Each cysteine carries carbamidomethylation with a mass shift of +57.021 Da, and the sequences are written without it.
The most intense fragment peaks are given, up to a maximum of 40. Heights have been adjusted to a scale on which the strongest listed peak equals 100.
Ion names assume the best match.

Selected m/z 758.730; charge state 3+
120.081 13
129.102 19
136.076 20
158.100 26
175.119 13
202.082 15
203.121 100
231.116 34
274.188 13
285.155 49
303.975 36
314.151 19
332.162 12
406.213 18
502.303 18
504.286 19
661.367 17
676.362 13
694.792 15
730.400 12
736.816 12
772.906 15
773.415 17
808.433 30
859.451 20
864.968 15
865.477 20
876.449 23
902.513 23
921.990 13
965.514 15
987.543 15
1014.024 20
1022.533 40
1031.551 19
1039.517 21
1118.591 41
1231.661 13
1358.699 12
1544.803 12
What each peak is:
175.119  y1
202.082  int. NS
203.121  a2
231.116  b2
274.188  y2
502.303  y4
730.400  y6
772.906  y13++
808.433  y14++
859.451  y7
864.968  y15++
865.477  y15++ 13C
921.990  y16++
965.514  y17++
987.543  y8
1014.024  y18-NH3++
1022.533  y18++
1358.699  y11
1544.803  y13
Hits:
* MVNSNLASVEELKEIDVEVR | 99%
Modifications: none | Chemical formula: C96H164N26O35S | Theoretical neutral mass: 2273.1573 Da | From protein: Pyruvate dehydrogenase E1 component subunit alpha, somatic form, mitochondrial (PDHA1, P08559) | Protein positions: 324-343 | Observed mass: 2273.168 Da
Further peaks fit a co-eluting peptide: VGQLSEGAIAAIMQK, 2+, precursor 758.42. Ions: b3 285.155, y3 406.213, y6 661.367, y9 902.513, y10 1031.551, y11 1118.591

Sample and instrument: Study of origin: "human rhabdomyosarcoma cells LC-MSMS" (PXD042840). The sample was prepared from Homo sapiens. Experimental condition: run type: blank. The protein sample was treated with trypsin for digestion. The fragmentation method was HCD, and the measurements were made on Q Exactive HF.